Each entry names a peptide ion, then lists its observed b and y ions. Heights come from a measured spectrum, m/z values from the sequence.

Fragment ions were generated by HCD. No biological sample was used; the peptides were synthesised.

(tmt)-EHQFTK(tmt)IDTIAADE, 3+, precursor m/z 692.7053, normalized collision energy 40
-----
148.060=40 <y(1)>
248.639=7 <b(2)²⁺>
263.087=42 <y(2)>
312.669=76 <b(3)²⁺>
334.124=3 <y(3)>
359.213=37 <b(1)>
386.203=17 <b(4)²⁺>
436.727=7 <b(5)²⁺>
496.272=74 <b(2)>
615.356=33 <b(6)²⁺>
624.330=22 <b(3)>
671.898=11 <b(7)²⁺>
729.411=100 <b(8)²⁺>
779.935=28 <b(9)²⁺>
836.477=10 <b(10)²⁺>
871.996=5 <b(11)²⁺>
-----

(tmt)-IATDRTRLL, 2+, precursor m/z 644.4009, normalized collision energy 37
-----
132.102=2 <y(1)>
245.186=7 <y(2)>
329.722=8 <y(5)²⁺>
343.254=39 <b(1)>
393.737=6 <b(5)²⁺>
401.287=12 <y(3)>
414.291=16 <b(2)>
502.335=12 <y(4)>
515.339=14 <b(3)>
522.312=60 <b(7)²⁺>
578.854=74 <b(8)²⁺>
630.366=100 <b(4)>
658.436=74 <y(5)>
786.467=5 <b(5)>
945.548=9 <y(8)>
-----

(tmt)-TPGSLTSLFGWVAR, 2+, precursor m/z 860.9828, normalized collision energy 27
-----
175.119=9 <y(1)>
246.156=2 <y(2)>
331.218=100 <b(1)>
345.224=1 <y(3)>
485.292=2 <b(3)>
572.324=2 <b(4)>
588.325=3 <y(5)>
685.408=4 <b(5)>
695.878=15 <y(13)²⁺>
735.394=2 <y(6)>
786.456=3 <b(6)>
873.488=1 <b(7)>
935.510=2 <y(8)>
986.572=2 <b(8)>
1036.557=3 <y(9)>
1133.640=2 <b(9)>
1149.641=1 <y(10)>
1390.748=26 <y(13)>
-----

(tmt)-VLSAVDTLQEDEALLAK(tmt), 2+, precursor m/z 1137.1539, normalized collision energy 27
-----
329.239=42 <b(1)>
376.276=65 <y(1)>
442.323=54 <b(2)>
447.313=65 <y(2)>
529.355=27 <b(3)>
560.397=48 <y(3)>
600.392=40 <b(4)>
673.481=20 <y(4)>
699.460=69 <b(5)>
744.518=20 <y(5)>
814.487=100 <b(6)>
873.561=43 <y(6)>
915.535=20 <b(7)>
988.588=20 <y(7)>
1028.619=41 <b(8)>
1117.630=30 <y(8)>
1156.677=25 <b(9)>
1245.689=35 <y(9)>
1285.720=21 <b(10)>
1358.773=19 <y(10)>
1400.747=29 <b(11)>
1459.821=62 <y(11)>
1574.848=32 <y(12)>
1600.827=13 <b(13)>
1673.916=19 <y(13)>
1713.911=10 <b(14)>
1831.985=12 <y(15)>
1898.032=12 <b(16)>
-----

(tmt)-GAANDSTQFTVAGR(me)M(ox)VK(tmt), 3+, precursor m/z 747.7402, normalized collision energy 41
-----
120.081=36 <Imm-F>
287.192=34 <b(1)>
358.229=44 <b(2)>
376.276=54 <y(1)>
429.266=33 <b(3)>
475.344=33 <y(2)>
543.309=31 <b(4)>
658.336=100 <b(5)>
745.368=37 <b(6)>
810.421=6 <b(14)²⁺>
846.415=34 <b(7)>
974.474=40 <b(8)>
1121.542=11 <b(9)>
1222.590=9 <b(10)>
-----

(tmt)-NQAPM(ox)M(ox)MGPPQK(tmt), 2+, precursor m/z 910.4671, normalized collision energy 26
-----
344.213=13 <b(1)>
376.276=23 <y(1)>
472.272=33 <b(2)>
543.309=100 <b(3)>
601.387=5 <y(3)>
639.316=16 <y(9)²⁺>
698.440=28 <y(4)>
755.461=18 <y(5)>
1065.473=6 <b(7)>
1122.494=12 <b(8)>
1277.625=49 <y(9)>
1348.662=14 <y(10)>
1444.658=8 <b(11)>
1476.721=6 <y(11)>
-----

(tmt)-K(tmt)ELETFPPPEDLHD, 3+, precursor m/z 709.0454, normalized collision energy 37
-----
271.104=85 <y(2)>
294.218=6 <b(1)²⁺>
358.739=24 <b(2)²⁺>
363.159=1 <y(6)²⁺>
384.188=14 <y(3)>
411.685=7 <y(7)²⁺>
415.281=13 <b(3)²⁺>
460.211=3 <y(8)²⁺>
479.802=50 <b(4)²⁺>
499.215=4 <y(4)>
530.326=84 <b(5)²⁺>
587.428=8 <b(1)>
603.860=100 <b(6)²⁺>
652.387=24 <b(7)²⁺>
700.913=3 <b(8)²⁺>
716.471=7 <b(2)>
725.310=11 <y(6)>
822.363=16 <y(7)>
829.555=5 <b(3)>
871.474=7 <b(11)²⁺>
919.416=10 <y(8)>
958.597=11 <b(4)>
1059.645=16 <b(5)>
1206.714=15 <b(6)>
1303.766=1 <b(7)>
-----

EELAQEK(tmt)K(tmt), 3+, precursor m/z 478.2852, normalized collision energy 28
-----
259.092=19 <b(2)>
367.270=34 <y(2)²⁺>
372.177=7 <b(3)>
376.276=19 <y(1)>
431.792=79 <y(3)²⁺>
495.821=100 <y(4)²⁺>
531.340=92 <y(5)²⁺>
587.882=61 <y(6)²⁺>
-----

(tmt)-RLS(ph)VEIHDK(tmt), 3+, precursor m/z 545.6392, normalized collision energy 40
-----
193.639=14 <b(1)²⁺>
250.181=4 <b(2)²⁺>
314.684=79 <y(3)²⁺>
333.681=5 <b(3)²⁺>
371.226=11 <y(4)²⁺>
376.276=100 <y(1)>
386.271=13 <b(1)>
447.736=18 <b(5)²⁺>
485.282=2 <y(6)²⁺>
491.303=97 <y(2)>
504.278=3 <b(6)²⁺>
572.807=3 <b(7)²⁺>
628.362=48 <y(3)>
741.446=12 <y(4)>
870.488=5 <y(5)>
894.465=2 <b(5)>
969.557=2 <y(6)>
-----

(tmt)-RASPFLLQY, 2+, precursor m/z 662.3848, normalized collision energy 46
-----
182.081=29 <y(1)>
310.140=3 <y(2)>
321.200=18 <b(4)²⁺>
386.271=26 <b(1)>
394.734=82 <b(5)²⁺>
451.276=21 <b(6)²⁺>
457.308=8 <b(2)>
507.819=2 <b(7)²⁺>
544.340=13 <b(3)>
641.393=17 <b(4)>
788.462=100 <b(5)>
901.546=30 <b(6)>
1014.630=2 <b(7)>
-----

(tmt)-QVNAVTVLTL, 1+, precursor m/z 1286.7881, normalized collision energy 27
-----
358.229=12 <b(1)>
457.297=19 <b(2)>
571.340=16 <b(3)>
642.377=40 <b(4)>
741.446=94 <b(5)>
842.493=60 <b(6)>
941.562=99 <b(7)>
1054.646=100 <b(8)>
1155.693=49 <b(9)>
-----

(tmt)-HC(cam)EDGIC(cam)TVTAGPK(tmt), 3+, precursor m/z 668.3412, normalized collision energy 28
-----
237.168=7 <y(2)²⁺>
265.679=4 <y(3)²⁺>
351.721=3 <y(5)²⁺>
367.229=3 <b(1)>
376.276=12 <y(1)>
386.168=2 <b(4)²⁺>
401.255=1 <y(6)²⁺>
414.679=21 <b(5)²⁺>
471.221=23 <b(6)²⁺>
473.328=57 <y(2)>
527.260=2 <b(2)>
530.350=100 <y(3)>
551.236=32 <b(7)²⁺>
601.387=45 <y(4)>
601.760=20 <b(8)²⁺>
651.294=8 <b(9)²⁺>
656.302=4 <b(3)>
701.818=13 <b(10)²⁺>
702.435=68 <y(5)>
737.337=5 <b(11)²⁺>
765.848=5 <b(12)²⁺>
771.329=6 <b(4)>
801.503=8 <y(6)>
828.351=13 <b(5)>
902.551=6 <y(7)>
941.435=31 <b(6)>
1062.582=3 <y(8)>
1101.465=7 <b(7)>
1202.513=5 <b(8)>
1301.582=3 <b(9)>
-----